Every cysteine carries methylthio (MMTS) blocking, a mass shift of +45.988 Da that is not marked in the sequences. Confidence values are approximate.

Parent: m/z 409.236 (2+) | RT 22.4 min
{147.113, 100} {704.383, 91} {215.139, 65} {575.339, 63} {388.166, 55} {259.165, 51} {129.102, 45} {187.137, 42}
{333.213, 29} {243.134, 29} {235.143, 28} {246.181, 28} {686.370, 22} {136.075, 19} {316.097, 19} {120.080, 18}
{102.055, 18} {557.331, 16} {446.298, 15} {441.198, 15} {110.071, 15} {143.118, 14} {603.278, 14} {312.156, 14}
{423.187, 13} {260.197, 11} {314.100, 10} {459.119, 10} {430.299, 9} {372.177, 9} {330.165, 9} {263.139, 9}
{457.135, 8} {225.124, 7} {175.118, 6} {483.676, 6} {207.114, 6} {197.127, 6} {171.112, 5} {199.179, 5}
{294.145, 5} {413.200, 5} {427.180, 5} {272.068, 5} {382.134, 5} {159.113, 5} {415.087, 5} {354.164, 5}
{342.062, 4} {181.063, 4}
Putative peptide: LEELSVK
Confidence: secure, 99%
Other possibilities: nothing close
Modified residues: none
Chemical formula: C36H64N8O13
Calculated mass: 816.4593 Da
Bond coverage: 6 of 6
Measured neutral mass: 816.457 Da
Stretches of unproven order: none
Peaks accounted for: 147.113 is y1, 246.181 is y2, 333.213 is y3, 446.298 is y4, 575.339 is y5, 704.383 is y6, 243.134 is b2, 372.177 is b3, 129.102 is y1-H2O, 557.331 is y5-H2O, 686.370 is y6-H2O, 225.124 is b2-H2O, 354.164 is b3-H2O, 215.139 is a2, 312.156 is int(ELS-H2O), 330.165 is int(ELS), 102.055 is imm. E

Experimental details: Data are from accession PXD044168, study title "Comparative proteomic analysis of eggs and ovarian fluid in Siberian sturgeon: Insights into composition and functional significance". Species sampled: Acipenser baerii. The enzyme used for digestion was trypsin. Measurements were performed with Orbitrap Exploris 480 as the instrument.